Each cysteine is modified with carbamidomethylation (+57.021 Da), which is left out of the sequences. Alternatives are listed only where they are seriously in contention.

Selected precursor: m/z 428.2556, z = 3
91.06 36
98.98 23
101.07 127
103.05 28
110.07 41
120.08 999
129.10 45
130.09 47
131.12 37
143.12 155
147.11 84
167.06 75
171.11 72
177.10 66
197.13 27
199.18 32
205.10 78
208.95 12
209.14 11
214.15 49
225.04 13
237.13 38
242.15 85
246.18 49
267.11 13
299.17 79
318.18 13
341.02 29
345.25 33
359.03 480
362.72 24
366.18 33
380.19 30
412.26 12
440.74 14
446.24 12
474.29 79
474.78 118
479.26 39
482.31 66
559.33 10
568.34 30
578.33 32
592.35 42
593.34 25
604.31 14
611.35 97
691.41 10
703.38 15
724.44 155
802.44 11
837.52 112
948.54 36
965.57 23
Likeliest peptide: FGLQILEHVVK
Confidence: very high
Theoretical neutral mass: 1281.7445 Da; Error: +0.4 ppm; Protein: Exportin-5 (XPO5, Q9HAV4); Residues: 66-76; Species: Homo sapiens
Matched peaks:
91.06 36 none
98.98 23 none
101.07 127 immonium Q
103.05 28 none
110.07 41 immonium H
120.08 999 immonium F
129.10 45 y1-H2O
130.09 47 y1-NH3
131.12 37 none
143.12 155 int GL-CO
147.11 84 y1
167.06 75 none
171.11 72 int GL
177.10 66 a2
197.13 27 none
199.18 32 none
205.10 78 b2
208.95 12 none
209.14 11 int HV-CO
214.15 49 int LQ-CO
225.04 13 none
237.13 38 int HV
242.15 85 int LQ
246.18 49 y2
267.11 13 int EH
299.17 79 int GLQ
318.18 13 b3
341.02 29 none
345.25 33 y3
359.03 480 none
362.72 24 y6++
366.18 33 int EHV
380.19 30 int LEH
412.26 12 int GLQI
440.74 14 none
446.24 12 b4
474.29 79 y8-H2O++
474.78 118 y8-NH3++
479.26 39 int LEHV
482.31 66 y4
559.33 10 b5
568.34 30 y10++
578.33 32 none
592.35 42 none
593.34 25 y5-H2O
604.31 14 none
611.35 97 y5
691.41 10 none
703.38 15 none
724.44 155 y6
802.44 11 none
837.52 112 y7
948.54 36 none
965.57 23 y8

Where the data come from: The analysed material came from Homo sapiens. Recorded for this sample: run type: fraction series; strain: Hep3B; material: cells; health: hepatocellular carcinoma; method: Q Exactive, data-dependent LC-MS/MS; fraction: fraction 18. The spectra were recorded with HCD fragmentation.